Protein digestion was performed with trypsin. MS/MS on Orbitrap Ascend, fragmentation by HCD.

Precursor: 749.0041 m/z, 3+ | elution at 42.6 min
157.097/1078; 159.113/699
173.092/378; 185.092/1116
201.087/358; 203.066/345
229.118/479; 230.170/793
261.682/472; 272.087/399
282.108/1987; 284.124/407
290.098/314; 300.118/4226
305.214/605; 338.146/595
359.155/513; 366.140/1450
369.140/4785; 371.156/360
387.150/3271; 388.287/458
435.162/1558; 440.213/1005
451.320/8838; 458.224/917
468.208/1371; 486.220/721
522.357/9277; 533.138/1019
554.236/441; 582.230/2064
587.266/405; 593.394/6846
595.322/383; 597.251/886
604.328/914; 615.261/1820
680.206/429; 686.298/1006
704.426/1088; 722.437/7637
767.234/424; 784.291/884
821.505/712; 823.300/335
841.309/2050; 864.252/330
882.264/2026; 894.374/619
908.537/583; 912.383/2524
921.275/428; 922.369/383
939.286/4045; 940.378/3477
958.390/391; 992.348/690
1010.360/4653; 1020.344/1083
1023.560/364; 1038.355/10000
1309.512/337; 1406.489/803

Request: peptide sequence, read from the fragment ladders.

For precursor m/z 749.0041 and charge 3+: neutral mass 2243.990 Da.

y series, C-terminal residue first, counted from water plus a proton (19.018):
y1 451.320: +432.302 = K(+304.21)
y2 522.357: +71.037 = A
y3 593.394: +71.037 = A
y4 722.437: +129.043 = E
y5 821.505: +99.068 = V
y6 908.537: +87.032 = S
y7 1023.560: +115.023 = D
From the final y ion to the full peptide (MH+): 1221.44 = a gap of unknown composition

b ions, from the N-terminus, starting at a proton (1.007):
b? 366.140: +365.133 = a gap of unknown composition
b? 533.138: +166.998 = S(+79.97)
b? 680.206: +147.068 = F
b? 767.234: +87.028 = S
b? 882.264: +115.030 = D
b? 939.286: +57.022 = G
b? 1038.355: +99.069 = V

Across the two ladders, b 1038.355 to the complement of y 1023.560: 184.09 = possibly P + S

That gives <gap 365.133>S(ph)FSDGV<gap 184.09>DSVEAAK(tmtpro); these steps do not settle the rest.

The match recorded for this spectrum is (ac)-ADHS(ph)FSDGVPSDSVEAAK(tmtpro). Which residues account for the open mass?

365.133 = (ac)-ADH (calculated 365.134)
184.09 = PS (calculated 184.085)
The whole peptide comes to 2243.991 Da, against 2243.990 measured.

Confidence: 99%
Ions assigned:
mz,ion
157.097,internal-GV
185.092,internal-PS
201.087,a2
203.066,internal-SD
229.118,internal-VE
261.682,y2^2
272.087,internal-SDS-H2O
282.108,internal-PSD-H2O
290.098,internal-SDS
300.118,internal-PSD
305.214,intact tag
338.146,a3
359.155,internal-SDGV
366.140,b3
387.150,internal-PSDS
435.162,b4-H3PO4
451.320,y1
486.220,internal-PSDSV
522.357,y2
533.138,b4
582.230,b5-H3PO4
593.394,y3
595.322,y9-H2O^2
604.328,y9^2
615.261,internal-PSDSVE
680.206,b5
704.426,y4-H2O
722.437,y4
767.234,b6
784.291,b7-H3PO4
821.505,y5
841.309,b8-H3PO4
864.252,b7-H2O
882.264,b7
908.537,y6
921.275,b8-H2O
939.286,b8
940.378,b9-H3PO4
1010.360,a9
1020.344,b9-H2O
1023.560,y7
1038.355,b9
1406.489,b13-H2O